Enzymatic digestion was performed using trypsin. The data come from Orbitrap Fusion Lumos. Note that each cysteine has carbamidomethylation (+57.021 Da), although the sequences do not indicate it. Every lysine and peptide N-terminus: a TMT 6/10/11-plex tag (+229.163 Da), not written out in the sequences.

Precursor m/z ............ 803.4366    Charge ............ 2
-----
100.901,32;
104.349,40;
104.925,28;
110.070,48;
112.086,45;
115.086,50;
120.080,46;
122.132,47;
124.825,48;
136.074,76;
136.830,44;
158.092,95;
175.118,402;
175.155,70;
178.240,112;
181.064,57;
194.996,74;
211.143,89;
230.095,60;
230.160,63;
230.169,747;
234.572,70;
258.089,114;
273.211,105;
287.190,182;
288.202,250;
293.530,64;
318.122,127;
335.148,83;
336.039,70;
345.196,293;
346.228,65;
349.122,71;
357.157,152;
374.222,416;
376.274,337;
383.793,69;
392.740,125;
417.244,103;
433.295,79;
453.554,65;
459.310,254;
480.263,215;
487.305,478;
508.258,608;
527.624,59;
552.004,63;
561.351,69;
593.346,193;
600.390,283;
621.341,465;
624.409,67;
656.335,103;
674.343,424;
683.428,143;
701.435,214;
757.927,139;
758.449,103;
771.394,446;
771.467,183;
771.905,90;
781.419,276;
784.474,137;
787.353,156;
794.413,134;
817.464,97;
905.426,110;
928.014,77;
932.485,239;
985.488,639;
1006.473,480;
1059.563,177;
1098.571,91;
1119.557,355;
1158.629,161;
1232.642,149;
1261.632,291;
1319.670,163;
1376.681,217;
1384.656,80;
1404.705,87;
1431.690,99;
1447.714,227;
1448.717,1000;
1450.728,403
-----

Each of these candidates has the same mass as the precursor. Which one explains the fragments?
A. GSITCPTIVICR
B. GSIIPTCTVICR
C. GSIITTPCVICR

Candidate C.

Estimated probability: 0.99
Annotated peaks: imm(R-NH3) (112.086) | y1-NH3 (158.092) | y1 (175.118) | intact tag (230.169) | b1 (287.190) | y2-NH3 (318.122) | y2 (335.148) | a2 (346.228) | int. PCV (357.157) | b2 (374.222) | a3 (459.310) | b3 (487.305) | b4 (600.390) | b5-H2O (683.428) | b5 (701.435) | b6-H2O (784.474) | y6-NH3 (787.353) | y7 (905.426) | y8 (1006.473) | b8 (1059.563) | y9 (1119.557) | b9 (1158.629) | y10 (1232.642) | y11 (1319.670)
Likely also present: DYIPVDQEELR (2+, m/z 803.42): y2 (288.202) | y3 (417.244) | b2 (508.258) | b3 (621.341) | y5 (674.343) | b5 (817.464) | b6 (932.485) | y8 (985.488) | y9 (1098.571) | y10 (1261.632)